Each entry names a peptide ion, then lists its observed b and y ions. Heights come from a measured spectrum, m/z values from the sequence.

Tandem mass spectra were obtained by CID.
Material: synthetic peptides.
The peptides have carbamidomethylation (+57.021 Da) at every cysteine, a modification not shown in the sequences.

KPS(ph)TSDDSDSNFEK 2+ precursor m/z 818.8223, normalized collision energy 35
276.155 [4] y(2)
413.682 [1] y(7)^2+
423.224 [8] y(3)
471.196 [2] y(8)^2+
494.201 [2] b(4)
537.267 [7] y(4)
550.693 [1] b(10)^2+
581.233 [5] b(5)
607.714 [1] b(11)^2+
622.749 [2] y(11)^2+
624.299 [75] y(5)
681.248 [1] b(12)^2+
696.260 [26] b(6)
706.248 [13] y(12)^2+
739.326 [7] y(6)
745.770 [15] b(13)^2+
754.775 [29] y(13)^2+
811.287 [8] b(7)
826.358 [36] y(7)
898.319 [4] b(8)
941.385 [46] y(8)
1013.346 [25] b(9)
1056.412 [11] y(9)
1100.378 [3] b(10)
1143.444 [18] y(10)
1214.421 [8] b(11)
1244.491 [40] y(11)
1361.489 [8] b(12)
1411.490 [100] y(12)
1490.532 [19] b(13)
1508.542 [6] y(13)

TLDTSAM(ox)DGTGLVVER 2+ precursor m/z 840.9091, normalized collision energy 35
304.162 [24] y(2)
330.166 [8] b(3)
403.230 [88] y(3)
415.740 [4] y(8)^2+
431.214 [12] b(4)
502.298 [100] y(4)
518.246 [12] b(5)
546.771 [4] y(10)^2+
582.290 [8] y(11)^2+
589.283 [12] b(6)
615.382 [20] y(5)
625.806 [6] y(12)^2+
672.404 [96] y(6)
676.330 [37] y(13)^2+
733.843 [96] y(14)^2+
736.318 [24] b(7)
773.452 [29] y(7)
790.385 [12] y(15)^2+
830.473 [55] y(8)
851.345 [14] b(8)
908.367 [10] b(9)
945.500 [82] y(9)
1009.414 [27] b(10)
1066.436 [8] b(11)
1092.535 [92] y(10)
1163.573 [84] y(11)
1179.520 [39] b(12)
1250.604 [80] y(12)
1278.588 [67] b(13)
1351.652 [25] y(13)
1377.657 [35] b(14)
1466.679 [27] y(14)
1506.699 [25] b(15)

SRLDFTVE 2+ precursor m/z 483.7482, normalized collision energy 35
148.060 [22] y(1)
244.140 [1] b(2)
247.129 [14] y(2)
348.177 [5] y(3)
410.222 [36] b(7)^2+
472.251 [6] b(4)
495.245 [2] y(4)
619.320 [15] b(5)
720.367 [24] b(6)
723.356 [2] y(6)
819.436 [100] b(7)

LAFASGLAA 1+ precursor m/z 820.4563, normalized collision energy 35
418.230 [4] y(5)
489.267 [4] y(6)
490.266 [3] b(5)
547.287 [12] b(6)
636.335 [8] y(7)
660.372 [72] b(7)
731.409 [100] b(8)

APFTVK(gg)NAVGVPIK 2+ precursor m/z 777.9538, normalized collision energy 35
260.197 [2] y(2)
316.166 [4] b(3)
357.250 [91] y(3)
399.248 [5] y(8)^2+
417.213 [4] b(4)
456.318 [10] y(4)
472.253 [1] b(8)^2+
513.340 [38] y(5)
516.282 [7] b(5)
520.317 [4] y(9)^2+
550.298 [1] b(10)^2+
569.851 [4] y(10)^2+
599.833 [2] b(11)^2+
612.408 [15] y(6)
620.375 [9] y(11)^2+
648.359 [1] b(12)^2+
683.445 [18] y(7)
693.909 [17] y(12)^2+
704.901 [7] b(13)^2+
742.435 [16] y(13)^2+
758.420 [16] b(6)
797.488 [27] y(8)
872.462 [6] b(7)
943.500 [8] b(8)
1039.626 [46] y(9)
1042.568 [31] b(9)
1099.589 [9] b(10)
1138.694 [12] y(10)
1198.658 [100] b(11)
1239.742 [20] y(11)
1386.810 [6] y(12)
1408.795 [6] b(13)

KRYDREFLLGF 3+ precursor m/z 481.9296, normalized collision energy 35
166.086 [11] y(1)
223.108 [16] y(2)
336.192 [2] y(3)
498.257 [2] b(7)^2+
554.799 [16] b(8)^2+
611.341 [100] b(9)^2+
639.851 [86] b(10)^2+

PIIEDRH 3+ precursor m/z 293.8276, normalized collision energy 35
156.077 [41] y(1)
156.593 [6] y(2)^2+
211.144 [17] b(2)
214.106 [94] y(3)^2+
278.627 [10] y(4)^2+
312.178 [6] y(2)
324.228 [7] b(3)
335.169 [100] y(5)^2+
362.703 [25] b(6)^2+
391.711 [50] y(6)^2+
427.205 [15] y(3)
453.271 [15] b(4)
556.247 [9] y(4)

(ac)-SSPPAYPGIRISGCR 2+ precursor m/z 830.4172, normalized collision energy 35
314.135 [4] b(3)
335.150 [2] y(2)
392.171 [3] y(3)
411.187 [14] b(4)
431.240 [1] y(7)^2+
479.203 [8] y(4)
482.225 [7] b(5)
508.277 [15] y(9)^2+
589.809 [10] y(10)^2+
592.287 [13] y(5)
625.327 [3] y(11)^2+
645.288 [3] b(6)
673.854 [7] y(12)^2+
722.380 [100] y(13)^2+
748.388 [4] y(6)
765.896 [20] y(14)^2+
799.362 [2] b(8)
861.472 [1] y(7)
1015.547 [17] y(9)
1068.547 [6] b(10)
1178.610 [2] y(10)
1181.631 [2] b(11)
1249.647 [1] y(11)
1268.663 [2] b(12)
1325.685 [2] b(13)
1346.700 [4] y(12)
1485.715 [9] b(14)

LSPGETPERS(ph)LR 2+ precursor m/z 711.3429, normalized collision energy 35
288.203 [8] y(2)
298.176 [1] b(3)
419.203 [2] y(6)^2+
455.201 [4] y(3)
469.726 [2] y(7)^2+
484.240 [2] b(5)
562.758 [65] y(9)^2+
567.745 [7] b(10)^2+
585.288 [4] b(6)
611.302 [100] y(4)
624.287 [2] b(11)^2+
654.801 [9] y(11)^2+
682.341 [2] b(7)
740.345 [2] y(5)
811.383 [4] b(8)
837.398 [10] y(6)
938.445 [8] y(7)
967.484 [3] b(9)
1067.488 [1] y(8)
1124.510 [2] y(9)
1134.483 [3] b(10)
1221.562 [2] y(10)